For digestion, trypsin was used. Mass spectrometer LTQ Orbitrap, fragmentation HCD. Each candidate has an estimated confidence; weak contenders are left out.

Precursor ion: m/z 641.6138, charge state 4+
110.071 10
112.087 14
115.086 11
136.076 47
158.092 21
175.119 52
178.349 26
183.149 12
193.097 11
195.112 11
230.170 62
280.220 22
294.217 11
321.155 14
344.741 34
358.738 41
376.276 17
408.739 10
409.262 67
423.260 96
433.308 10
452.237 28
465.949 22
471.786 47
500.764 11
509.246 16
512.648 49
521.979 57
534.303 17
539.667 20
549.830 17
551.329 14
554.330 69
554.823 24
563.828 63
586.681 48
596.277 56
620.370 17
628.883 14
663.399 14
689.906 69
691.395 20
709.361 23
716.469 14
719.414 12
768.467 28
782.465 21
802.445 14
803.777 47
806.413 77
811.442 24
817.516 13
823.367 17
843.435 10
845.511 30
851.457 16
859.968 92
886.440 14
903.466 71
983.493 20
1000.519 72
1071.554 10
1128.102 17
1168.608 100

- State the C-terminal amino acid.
  R = arginine.

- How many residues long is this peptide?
  Residues: 20.

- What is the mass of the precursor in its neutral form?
  2562.426 Da, from (m/z − 1.00728) × 4.

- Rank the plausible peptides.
  (tmt)-K(tmt)EEPPSLRPAPPPISGGGYR (very strong)

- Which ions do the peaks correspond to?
  175.119 -> y1, 509.246 -> y5, 596.277 -> y6, 709.361 -> y7, 806.413 -> y8, 903.466 -> y9, 452.237 -> y9++, 1000.519 -> y10, 500.764 -> y10++, 1071.554 -> y11, 1168.608 -> y12, 811.442 -> y16++, 859.968 -> y17++, 294.217 -> b1++, 716.469 -> b2, 358.738 -> b2++, 845.511 -> b3, 423.260 -> b3++, 471.786 -> b4++, 563.828 -> b6++, 620.370 -> b7++, 465.949 -> b8+++, 782.465 -> b10++, 521.979 -> b10+++, 554.330 -> b11+++, 586.681 -> b12+++, 158.092 -> y1-NH3, 321.155 -> y2-NH3, 886.440 -> y9-NH3, 983.493 -> y10-NH3, 851.457 -> y17-NH3++, 554.823 -> b6-H2O++, 689.906 -> b8-NH3++, 817.516 -> a3, 195.112 -> int PP, 551.329 -> int PPSLR, 112.087 -> immonium R-NH3, 136.076 -> immonium Y, 230.170 -> intact tag